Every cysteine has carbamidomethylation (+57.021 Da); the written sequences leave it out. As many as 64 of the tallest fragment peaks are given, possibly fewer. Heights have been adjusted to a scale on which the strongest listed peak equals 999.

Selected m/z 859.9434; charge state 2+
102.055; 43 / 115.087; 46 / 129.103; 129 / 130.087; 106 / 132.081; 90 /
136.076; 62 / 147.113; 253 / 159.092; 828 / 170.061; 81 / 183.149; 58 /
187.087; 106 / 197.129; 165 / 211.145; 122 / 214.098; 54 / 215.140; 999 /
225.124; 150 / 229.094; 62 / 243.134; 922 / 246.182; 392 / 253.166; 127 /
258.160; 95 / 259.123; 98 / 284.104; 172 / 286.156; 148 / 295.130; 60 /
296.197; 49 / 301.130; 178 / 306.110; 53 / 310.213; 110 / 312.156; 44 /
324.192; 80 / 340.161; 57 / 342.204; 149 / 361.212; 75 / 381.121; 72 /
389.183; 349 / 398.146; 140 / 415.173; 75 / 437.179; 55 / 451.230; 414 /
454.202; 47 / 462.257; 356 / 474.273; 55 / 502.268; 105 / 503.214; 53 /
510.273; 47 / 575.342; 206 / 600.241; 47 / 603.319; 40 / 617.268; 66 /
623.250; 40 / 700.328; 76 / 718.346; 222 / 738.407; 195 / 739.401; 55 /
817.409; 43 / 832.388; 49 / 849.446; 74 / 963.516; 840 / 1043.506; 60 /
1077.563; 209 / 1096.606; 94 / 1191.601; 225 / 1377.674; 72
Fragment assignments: y1+ (147.11); y2+ (246.18); y3+ (361.21); y4+ (462.26); y5+ (575.34); y6+ (738.41); y8+ (963.52); y9+ (1077.56); y10+ (1191.60); y11+ (1377.67); b2+ (243.13); b3+ (342.20); y1-H2O+ (129.10); y1-NH3+ (130.09); y7-NH3+ (849.45); b2-H2O+ (225.12); b3-H2O+ (324.19); b4-H2O+ (510.27); a1+ (102.06); a2+ (215.14); NN internal (229.09); VW-CO internal (258.16); VW internal (286.16); WN internal (301.13); NPQ internal (340.16); PQY internal (389.18); WNN internal (415.17); NNPQ internal (454.20); PQYI internal (502.27); PQYIT internal (603.32); PQYITD internal (718.35); Imm-Y (136.08); Imm-W (159.09)
Leading candidate: ELVWNNPQYITDVK - 0.99
Modifications: none
Precursor mass error: +2.7 ppm
Explained intensity: 74%
Bonds covered: 11 of 13
Observed mass: 1717.872 Da
Residues the ladder does not order: E1-L2, P7-Q8

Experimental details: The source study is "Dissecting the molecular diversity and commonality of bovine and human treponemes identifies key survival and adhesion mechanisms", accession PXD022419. The sample: material: cell pellet. Protease for the digest: trypsin. Source instrument: Q Exactive.